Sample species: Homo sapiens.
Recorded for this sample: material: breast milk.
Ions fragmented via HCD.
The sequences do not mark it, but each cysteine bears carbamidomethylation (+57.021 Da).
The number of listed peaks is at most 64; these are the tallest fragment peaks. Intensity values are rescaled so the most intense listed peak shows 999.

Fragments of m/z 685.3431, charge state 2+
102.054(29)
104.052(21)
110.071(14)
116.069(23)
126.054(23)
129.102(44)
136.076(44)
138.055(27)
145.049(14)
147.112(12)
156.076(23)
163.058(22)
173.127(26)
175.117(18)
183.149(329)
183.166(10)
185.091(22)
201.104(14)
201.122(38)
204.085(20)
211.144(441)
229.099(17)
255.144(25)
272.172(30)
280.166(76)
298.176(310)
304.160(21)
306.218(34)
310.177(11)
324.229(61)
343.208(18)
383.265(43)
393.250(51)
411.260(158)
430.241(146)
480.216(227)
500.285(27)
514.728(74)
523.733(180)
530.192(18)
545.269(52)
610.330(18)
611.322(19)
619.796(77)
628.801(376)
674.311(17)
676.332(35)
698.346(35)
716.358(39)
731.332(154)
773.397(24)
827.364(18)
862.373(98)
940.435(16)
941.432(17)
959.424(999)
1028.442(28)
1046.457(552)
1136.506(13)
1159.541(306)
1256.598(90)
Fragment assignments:
175.117 y1 +R
272.172 y2 +P
343.208 y3 +A
430.241 y4 +S
545.269 y5 +D
674.311 y6 +E
731.332 y7 +G
862.373 y8 +M
959.424 y9 +P
480.216 y9(2+)
1046.457 y10 +S
523.733 y10(2+)
1159.541 y11 +L
1256.598 y12 +P
628.801 y12(2+)
211.144 b2 +IP
324.229 b3 +L
411.260 b4 +S
255.144 y2-17
1028.442 y10-18
514.728 y10-18(2+)
619.796 y12-18(2+)
306.218 b3-18
393.250 b4-18
183.149 a2
383.265 a4
676.332 prec-18(2+)
173.127 int LS-28
185.091 int SP
201.104 int PM-28
201.122 int LS
229.099 int PM
280.166 int PLS-18
298.176 int PLS
530.192 int PMGED
102.054 immonium E
104.052 immonium M
Assignment: IPLSPMGEDSAPR
Match confidence: 0.99
Modified residues: none
Chemical formula: C58H96N16O20S
Theoretical neutral mass: 1368.6708 Da
Cleavages seen: 12 of 12
Observed mass: 1368.672 Da
Order not shown by the fragments: none